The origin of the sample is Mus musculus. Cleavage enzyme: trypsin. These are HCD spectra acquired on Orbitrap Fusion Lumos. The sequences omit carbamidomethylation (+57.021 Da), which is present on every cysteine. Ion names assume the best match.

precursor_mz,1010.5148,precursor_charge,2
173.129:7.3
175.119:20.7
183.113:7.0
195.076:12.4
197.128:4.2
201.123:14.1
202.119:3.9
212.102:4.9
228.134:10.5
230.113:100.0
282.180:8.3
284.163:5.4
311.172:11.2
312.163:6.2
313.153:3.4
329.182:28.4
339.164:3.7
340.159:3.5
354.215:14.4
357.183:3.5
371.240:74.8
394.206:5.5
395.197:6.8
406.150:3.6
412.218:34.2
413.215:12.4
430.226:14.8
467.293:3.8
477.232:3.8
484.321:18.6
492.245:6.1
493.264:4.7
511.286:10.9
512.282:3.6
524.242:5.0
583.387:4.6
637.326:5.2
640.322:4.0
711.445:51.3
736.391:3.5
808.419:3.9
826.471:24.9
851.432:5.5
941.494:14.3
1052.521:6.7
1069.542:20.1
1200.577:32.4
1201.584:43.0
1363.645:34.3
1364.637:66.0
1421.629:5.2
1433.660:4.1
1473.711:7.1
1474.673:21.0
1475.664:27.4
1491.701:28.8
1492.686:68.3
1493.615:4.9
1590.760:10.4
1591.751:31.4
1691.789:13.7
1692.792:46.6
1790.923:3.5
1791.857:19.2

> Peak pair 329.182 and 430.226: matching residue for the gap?
Gap: 101.044 | Match: threonine (T) | Residue mass: 101.048

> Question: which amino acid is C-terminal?
Arginine, R.

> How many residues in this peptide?
18 amino acid residues.

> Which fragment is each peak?
175.12 y1
371.24 y3
484.32 y4
583.39 y5
711.45 y7
826.47 y8
941.49 y9
1069.54 y10
1200.58 y11
1363.65 y12
1491.70 y13
1590.76 y14
1790.92 y16
230.11 b2
329.18 b3
430.23 b4
354.22 y3-NH3
467.29 y4-NH3
1052.52 y10-NH3
1473.71 y13-H2O
1474.67 y13-NH3
212.10 b2-H2O
311.17 b3-H2O
412.22 b4-H2O
511.29 b5-H2O
640.32 b6-NH3
202.12 a2
183.11 int(VT-H2O)
197.13 int(PV)
201.12 int(VT)
228.13 int(QV)
492.25 int(TVQY)
1201.58 y11 iso1
1475.66 y13-NH3 iso1

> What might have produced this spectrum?
TQVTVQYMQDN[Deamidated]GAVIPVR
Probability correct: 0.99

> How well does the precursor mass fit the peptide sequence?
The theoretical value, m/z 1010.5120, yields a relative error of +2.7 ppm.

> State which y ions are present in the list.
y1, y3, y4, y5, y7, y8, y9, y10, y11, y12, y13, y14 and y16.

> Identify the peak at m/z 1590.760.
The peak at m/z 1590.760 is y14: the last 14 residues (VQYMQDNGAVIPVR), charge 1+.

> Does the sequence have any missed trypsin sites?
No site was missed.